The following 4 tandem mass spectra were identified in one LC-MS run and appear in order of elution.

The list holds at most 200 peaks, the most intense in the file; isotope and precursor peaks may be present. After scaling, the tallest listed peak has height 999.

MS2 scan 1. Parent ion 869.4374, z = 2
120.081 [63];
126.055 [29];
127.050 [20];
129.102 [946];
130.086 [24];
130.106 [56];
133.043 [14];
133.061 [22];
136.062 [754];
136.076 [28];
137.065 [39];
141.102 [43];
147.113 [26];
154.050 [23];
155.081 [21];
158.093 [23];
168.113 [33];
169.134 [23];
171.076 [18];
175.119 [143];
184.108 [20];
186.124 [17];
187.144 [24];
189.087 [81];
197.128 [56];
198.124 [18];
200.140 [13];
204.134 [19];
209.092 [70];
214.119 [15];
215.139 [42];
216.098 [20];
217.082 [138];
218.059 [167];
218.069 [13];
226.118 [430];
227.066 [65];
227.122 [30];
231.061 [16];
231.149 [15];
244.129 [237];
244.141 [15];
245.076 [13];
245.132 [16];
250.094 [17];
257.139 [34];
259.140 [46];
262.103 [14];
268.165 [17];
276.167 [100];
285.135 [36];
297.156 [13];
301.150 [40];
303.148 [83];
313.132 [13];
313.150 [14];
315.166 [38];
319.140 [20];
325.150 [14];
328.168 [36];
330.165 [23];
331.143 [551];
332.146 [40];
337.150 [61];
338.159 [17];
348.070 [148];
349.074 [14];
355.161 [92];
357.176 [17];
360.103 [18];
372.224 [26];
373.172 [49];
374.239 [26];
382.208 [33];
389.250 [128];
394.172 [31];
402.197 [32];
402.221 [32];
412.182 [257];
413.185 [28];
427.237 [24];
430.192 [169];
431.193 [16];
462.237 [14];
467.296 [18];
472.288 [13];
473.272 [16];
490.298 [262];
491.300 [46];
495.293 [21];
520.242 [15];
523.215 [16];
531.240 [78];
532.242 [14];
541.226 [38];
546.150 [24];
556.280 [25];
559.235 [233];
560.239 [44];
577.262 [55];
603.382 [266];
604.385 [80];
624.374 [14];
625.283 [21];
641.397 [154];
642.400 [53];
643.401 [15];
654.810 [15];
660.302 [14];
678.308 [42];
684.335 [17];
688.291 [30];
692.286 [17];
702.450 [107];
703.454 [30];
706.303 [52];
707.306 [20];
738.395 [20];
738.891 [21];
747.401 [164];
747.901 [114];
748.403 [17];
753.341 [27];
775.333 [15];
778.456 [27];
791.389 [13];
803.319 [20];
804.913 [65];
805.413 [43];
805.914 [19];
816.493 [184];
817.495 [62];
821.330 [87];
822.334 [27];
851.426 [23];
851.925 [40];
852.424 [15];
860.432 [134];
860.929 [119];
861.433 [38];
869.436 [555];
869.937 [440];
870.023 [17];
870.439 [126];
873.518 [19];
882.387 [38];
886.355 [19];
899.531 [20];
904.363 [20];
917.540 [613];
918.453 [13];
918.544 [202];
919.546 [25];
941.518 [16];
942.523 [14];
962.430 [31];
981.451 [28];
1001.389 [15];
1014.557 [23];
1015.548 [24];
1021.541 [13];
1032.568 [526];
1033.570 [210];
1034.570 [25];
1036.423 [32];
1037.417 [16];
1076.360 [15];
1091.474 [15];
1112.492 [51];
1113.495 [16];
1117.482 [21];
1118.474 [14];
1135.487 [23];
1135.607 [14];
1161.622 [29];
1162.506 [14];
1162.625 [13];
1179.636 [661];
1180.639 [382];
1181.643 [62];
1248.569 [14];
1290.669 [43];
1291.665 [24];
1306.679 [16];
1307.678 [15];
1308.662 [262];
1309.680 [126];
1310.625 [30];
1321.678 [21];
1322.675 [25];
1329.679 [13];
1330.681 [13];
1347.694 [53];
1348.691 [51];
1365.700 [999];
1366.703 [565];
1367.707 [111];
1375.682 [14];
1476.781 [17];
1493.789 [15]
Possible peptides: {"(+42.01)-SDKGEFDTNVLTLTR": "99%"}
Mods: acetylation on the N-terminus
Theoretical neutral mass: 1736.8581 Da
Mass error: +1.2 ppm
Intensity explained: 64%
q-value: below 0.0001
Species: Dicentrarchus labrax
Fragment assignments:
F immonium: 120.08
y1-NH3: 158.09
y1: 175.12
int. KG: 186.12
int. LT-CO: 187.14
int. LT-H2O: 197.13
int. NV: 214.12
int. LT: 215.14
int. TN: 216.10
a2: 217.08
b2-H2O: 227.07
int. DK: 244.13
b2: 245.08
int. DK isotope: 245.13
y2-NH3: 259.14
y2: 276.17
int. KGE-H2O: 297.16
int. DKG: 301.15
int. KGE: 315.17
b3-H2O: 355.16
y3-NH3: 372.22
b3: 373.17
y3: 389.25
a4: 402.20
b4-H2O: 412.18
b4-H2O isotope: 413.19
b4: 430.19
b4 isotope: 431.19
int. KGEF: 462.24
y4-H2O: 472.29
y4-NH3: 473.27
y4: 490.30
y4 isotope: 491.30
a5: 531.24
a5 isotope: 532.24
b5-H2O: 541.23
b5: 559.24
b5 isotope: 560.24
y5: 603.38
y5 isotope: 604.39
a6: 678.31
b6-H2O: 688.29
y6: 702.45
y6 isotope: 703.45
b6: 706.30
b6 isotope: 707.31
y13-H2O 2+: 738.40
y13-NH3 2+: 738.89
y13 2+: 747.40
y13 2+ isotope: 747.90
y13 2+ 2nd isotope: 748.40
b7-H2O: 803.32
y14 2+: 804.91
y14 2+ isotope: 805.41
y14 2+ 2nd isotope: 805.91
y7: 816.49
y7 isotope: 817.50
b7: 821.33
b7 isotope: 822.33
p-H2O 2+: 860.43
p-H2O 2+ isotope: 860.93
p-H2O 2+ 2nd isotope: 861.43
p 2+: 869.44
p 2+ isotope: 869.94
p 2+ 2nd isotope: 870.44
y8-H2O: 899.53
b8-H2O: 904.36
y8: 917.54
y8 isotope: 918.54
y8 2nd isotope: 919.55
y9-H2O: 1014.56
y9-NH3: 1015.55
y9: 1032.57
y9 isotope: 1033.57
y9 2nd isotope: 1034.57
b9: 1036.42
b9 isotope: 1037.42
b10-H2O: 1117.48
b10: 1135.49
y10-H2O: 1161.62
y10-H2O isotope: 1162.63
y10: 1179.64
y10 isotope: 1180.64
y10 2nd isotope: 1181.64
b11: 1248.57
y11-H2O: 1290.67
y11-H2O isotope: 1291.67
y12-H2O: 1347.69
y12-H2O isotope: 1348.69
y12: 1365.70
y12 isotope: 1366.70
y12 2nd isotope: 1367.71
y13-NH3: 1476.78
y13: 1493.79

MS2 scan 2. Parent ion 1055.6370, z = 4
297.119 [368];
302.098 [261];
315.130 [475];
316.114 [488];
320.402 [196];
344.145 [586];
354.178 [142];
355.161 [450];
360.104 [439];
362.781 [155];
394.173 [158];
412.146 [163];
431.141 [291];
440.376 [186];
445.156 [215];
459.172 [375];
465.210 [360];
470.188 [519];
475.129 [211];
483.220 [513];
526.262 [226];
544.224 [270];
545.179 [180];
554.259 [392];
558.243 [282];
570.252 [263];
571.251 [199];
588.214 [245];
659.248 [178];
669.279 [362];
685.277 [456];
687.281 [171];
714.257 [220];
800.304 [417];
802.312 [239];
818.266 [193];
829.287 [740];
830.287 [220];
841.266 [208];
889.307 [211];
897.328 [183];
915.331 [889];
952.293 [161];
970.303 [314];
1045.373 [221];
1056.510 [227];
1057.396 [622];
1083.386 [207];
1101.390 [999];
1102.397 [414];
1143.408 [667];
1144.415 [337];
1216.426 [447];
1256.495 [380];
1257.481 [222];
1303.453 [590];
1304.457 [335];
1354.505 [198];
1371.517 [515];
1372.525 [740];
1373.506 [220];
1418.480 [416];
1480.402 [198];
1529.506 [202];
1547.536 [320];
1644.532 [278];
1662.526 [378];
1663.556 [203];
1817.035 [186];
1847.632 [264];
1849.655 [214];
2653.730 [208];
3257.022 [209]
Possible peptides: {"EGGAPAADDEDDLDAEDLDDVDEGQDEDSDGEDDDGHDEL": "90%"}
Mods: none
Theoretical neutral mass: 4218.5185 Da
Mass error: +0.1 ppm
Intensity explained: 67%
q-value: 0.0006
Species: Dicentrarchus labrax
Fragment assignments:
b4-H2O: 297.12
int. ADD: 302.10
b4: 315.13
int. DAE: 316.11
int. DDL: 344.15
int. PAAD: 355.16
int. DDE: 360.10
b5-H2O: 394.17
int. ADDE: 431.14
int. DDVD: 445.16
int. DDLD: 459.17
b6-H2O: 465.21
int. PAADD: 470.19
int. DDED: 475.13
b6: 483.22
a7: 526.26
b7: 554.26
y5: 570.25
y5 isotope: 571.25
b8: 669.28
y6: 685.28
y7: 800.30
y8-H2O: 897.33
y8: 915.33
y10-H2O: 1083.39
y10: 1101.39
y10 isotope: 1102.40
b12: 1143.41
b12 isotope: 1144.42
y11: 1216.43
b13: 1256.50
y12: 1303.45
y12 isotope: 1304.46
b14: 1371.52
b14 isotope: 1372.53
y13: 1418.48
y14-H2O: 1529.51
y14: 1547.54
y15-H2O: 1644.53
y17: 1847.63

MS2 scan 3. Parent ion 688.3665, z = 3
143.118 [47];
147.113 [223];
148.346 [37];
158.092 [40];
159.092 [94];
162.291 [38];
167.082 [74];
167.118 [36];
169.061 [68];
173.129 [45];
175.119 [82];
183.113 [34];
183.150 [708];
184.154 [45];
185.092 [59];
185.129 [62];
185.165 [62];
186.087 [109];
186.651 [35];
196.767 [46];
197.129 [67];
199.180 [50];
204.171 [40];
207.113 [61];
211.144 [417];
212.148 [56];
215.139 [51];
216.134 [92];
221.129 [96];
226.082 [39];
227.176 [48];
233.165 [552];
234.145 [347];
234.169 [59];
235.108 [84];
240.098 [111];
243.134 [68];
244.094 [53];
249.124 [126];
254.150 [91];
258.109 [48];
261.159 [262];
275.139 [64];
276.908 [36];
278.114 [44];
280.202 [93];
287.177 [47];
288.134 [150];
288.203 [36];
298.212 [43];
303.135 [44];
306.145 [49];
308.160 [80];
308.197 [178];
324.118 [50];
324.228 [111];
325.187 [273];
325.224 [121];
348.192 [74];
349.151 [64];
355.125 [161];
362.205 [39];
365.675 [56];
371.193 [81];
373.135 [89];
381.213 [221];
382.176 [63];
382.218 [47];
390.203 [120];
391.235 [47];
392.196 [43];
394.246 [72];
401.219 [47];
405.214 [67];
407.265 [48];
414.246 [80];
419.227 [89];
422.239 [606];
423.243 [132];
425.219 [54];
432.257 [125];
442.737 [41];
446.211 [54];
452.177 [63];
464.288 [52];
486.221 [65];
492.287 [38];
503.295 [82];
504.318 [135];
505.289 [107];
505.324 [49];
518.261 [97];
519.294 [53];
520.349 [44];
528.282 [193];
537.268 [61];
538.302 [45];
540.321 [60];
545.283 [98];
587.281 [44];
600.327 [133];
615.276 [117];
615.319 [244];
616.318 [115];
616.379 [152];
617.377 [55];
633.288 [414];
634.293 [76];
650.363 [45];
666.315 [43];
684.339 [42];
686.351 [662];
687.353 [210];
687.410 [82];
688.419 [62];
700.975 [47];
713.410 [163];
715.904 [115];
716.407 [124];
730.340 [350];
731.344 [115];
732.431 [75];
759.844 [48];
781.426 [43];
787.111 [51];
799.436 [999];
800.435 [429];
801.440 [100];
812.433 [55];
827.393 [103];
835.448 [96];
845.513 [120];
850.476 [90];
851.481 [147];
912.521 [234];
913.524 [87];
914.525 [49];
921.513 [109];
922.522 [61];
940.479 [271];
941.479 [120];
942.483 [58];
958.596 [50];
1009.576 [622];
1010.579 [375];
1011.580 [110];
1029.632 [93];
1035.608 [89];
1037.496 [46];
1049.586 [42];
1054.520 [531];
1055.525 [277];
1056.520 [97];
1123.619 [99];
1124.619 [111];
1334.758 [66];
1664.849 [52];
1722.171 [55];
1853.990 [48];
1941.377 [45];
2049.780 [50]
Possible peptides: {"FLEQDPPLNPLLASFFSK": "99%"}
Mods: none
Theoretical neutral mass: 2062.0775 Da
Mass error: +0.1 ppm
Intensity explained: 70%
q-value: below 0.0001
Species: Dicentrarchus labrax
Fragment assignments:
y1: 147.11
int. PL-CO: 183.15
int. PL-CO isotope: 184.15
int. LA: 185.13
int. LL-CO: 199.18
int. SF-CO: 207.11
int. PL: 211.14
int. PL isotope: 212.15
int. LE-CO: 215.14
y2-H2O: 216.13
int. LL: 227.18
a2: 233.17
y2: 234.15
a2 isotope: 234.17
int. SF: 235.11
int. EQ-H2O: 240.10
int. LE: 243.13
int. QD: 244.09
int. EQ: 258.11
b2: 261.16
int. ASF-H2O: 288.13
int. LLA: 298.21
int. ASF: 306.15
y5 2+: 308.16
int. PPL: 308.20
int. PLL: 324.23
int. PLN: 325.19
int. EQD-H2O: 355.13
a3: 362.21
int. LEQ: 371.19
int. EQD: 373.14
y3: 381.21
int. SFF: 382.18
y3 isotope: 382.22
b3: 390.20
int. LASF: 419.23
int. PPLN: 422.24
int. PPLN isotope: 423.24
int. LEQD: 486.22
y9 2+: 505.29
b4: 518.26
int. PPLNP: 519.29
y4: 528.28
b5-H2O: 615.28
y5: 615.32
y5 isotope: 616.32
b5: 633.29
b5 isotope: 634.29
y6: 686.35
y6 isotope: 687.35
y13 2+: 715.90
y13 2+ isotope: 716.41
b6: 730.34
b6 isotope: 731.34
y7-H2O: 781.43
y7: 799.44
y7 isotope: 800.44
y7 2nd isotope: 801.44
b7: 827.39
y8: 912.52
y8 isotope: 913.52
y8 2nd isotope: 914.53
b8: 940.48
b8 isotope: 941.48
b8 2nd isotope: 942.48
y9: 1009.58
y9 isotope: 1010.58
y9 2nd isotope: 1011.58
b9-NH3: 1037.50
b9: 1054.52
b9 isotope: 1055.53
b9 2nd isotope: 1056.52
y10: 1123.62
y10 isotope: 1124.62
Further peaks fit a co-eluting peptide: ANYLASPPLVIAYAIAGTVR [z=3] - y1 175.12, b2 186.09, b3 349.15, y4 432.26, y5 503.30, y6 616.38, y8 850.48, y9 921.51

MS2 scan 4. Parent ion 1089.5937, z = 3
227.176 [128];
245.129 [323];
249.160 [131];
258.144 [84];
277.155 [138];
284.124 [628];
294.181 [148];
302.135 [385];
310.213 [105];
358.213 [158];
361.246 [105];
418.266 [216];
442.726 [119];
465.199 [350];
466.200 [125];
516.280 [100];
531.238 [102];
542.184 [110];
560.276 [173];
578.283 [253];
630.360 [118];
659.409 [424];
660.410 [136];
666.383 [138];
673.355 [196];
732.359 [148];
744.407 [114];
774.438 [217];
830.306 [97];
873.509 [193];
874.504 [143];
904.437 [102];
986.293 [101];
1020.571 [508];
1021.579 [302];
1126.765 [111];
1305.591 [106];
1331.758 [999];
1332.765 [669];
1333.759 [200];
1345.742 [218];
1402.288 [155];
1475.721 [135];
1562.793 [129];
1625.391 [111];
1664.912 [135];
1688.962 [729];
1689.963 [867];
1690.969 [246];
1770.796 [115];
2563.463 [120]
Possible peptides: {"DSVYLATIESLNSGKPFLPTLFVDLQGTIK": "90%"}
Mods: none
Theoretical neutral mass: 3265.7486 Da
Mass error: +3.3 ppm
Intensity explained: 77%
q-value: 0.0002
Fragment assignments:
int. PF: 245.13
int. YL-CO: 249.16
int. YL: 277.16
b3-H2O: 284.12
b3: 302.14
int. PFL: 358.21
y3: 361.25
y4: 418.27
b4: 465.20
b4 isotope: 466.20
b5-H2O: 560.28
b5: 578.28
y6: 659.41
y6 isotope: 660.41
y12 2+: 666.38
int. PTLFVD: 673.36
b7-H2O: 732.36
y7: 774.44
y8: 873.51
y8 isotope: 874.50
y9: 1020.57
y9 isotope: 1021.58
y12: 1331.76
y12 isotope: 1332.77
y12 2nd isotope: 1333.76
y15: 1688.96
y15 isotope: 1689.96
y15 2nd isotope: 1690.97

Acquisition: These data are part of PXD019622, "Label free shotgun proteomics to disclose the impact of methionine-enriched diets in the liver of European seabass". The origin of the sample is Dicentrarchus labrax. Recorded for this sample: material: liver; time: 85 days of feeding. The proteins were cleaved with trypsin. Spectrometer: Q Exactive.